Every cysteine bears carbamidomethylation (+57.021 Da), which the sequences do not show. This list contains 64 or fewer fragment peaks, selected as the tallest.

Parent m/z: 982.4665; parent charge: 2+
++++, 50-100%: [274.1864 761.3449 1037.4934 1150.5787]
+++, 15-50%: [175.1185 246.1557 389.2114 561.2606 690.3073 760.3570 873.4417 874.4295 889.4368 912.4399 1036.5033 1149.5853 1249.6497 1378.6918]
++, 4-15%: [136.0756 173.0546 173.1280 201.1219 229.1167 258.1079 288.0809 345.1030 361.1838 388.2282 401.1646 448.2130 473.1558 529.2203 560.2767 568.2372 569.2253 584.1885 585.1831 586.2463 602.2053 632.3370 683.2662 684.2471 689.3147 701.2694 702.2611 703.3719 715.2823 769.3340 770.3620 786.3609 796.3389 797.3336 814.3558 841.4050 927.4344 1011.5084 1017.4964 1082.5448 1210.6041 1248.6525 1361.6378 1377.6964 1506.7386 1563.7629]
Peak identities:
ion	m/z
y_1	175.1185
y_2	274.1864
y_3	389.2114
y_5	561.2606
y_6	690.3073
y_7	761.3449
y_8	874.4295
y_9	1037.4934
y_10	1150.5787
y_11	1249.6497
y_12	1378.6918
y_13	1506.7386
y_14	1563.7629
b_2	229.1167
b_4	401.1646
b_6	586.2463
b_7	715.2823
b_8	814.3558
b_9	927.4344
y_12-17	1361.6378
b_6-18	568.2372
b_6-17	569.2253
b_8-18	796.3389
b_8-17	797.3336
a_2	201.1219
a_8	786.3609
internal N(+0.98)G	173.0546
internal QE	258.1079
internal N(+0.98)GD	288.0809
internal N(+0.98)GDG	345.1030
imm. Y	136.0756
Sequences that fit:
1. IN(+0.98)GDGQEVLYLAEGDN(+0.98)VR	very high
Modifications: deamidation on N2 and deamidation on N16 | Explained intensity: 63% | Source protein: V-set and immunoglobulin domain-containing protein 8 (VSIG8, P0DPA2) | Taxon: Homo sapiens | Precursor neutral mass: 1962.918 Da

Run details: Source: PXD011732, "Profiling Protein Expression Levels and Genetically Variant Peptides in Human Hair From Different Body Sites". Origin (species): Homo sapiens. Protein cleavage by trypsin. Instrument: Q Exactive, HCD.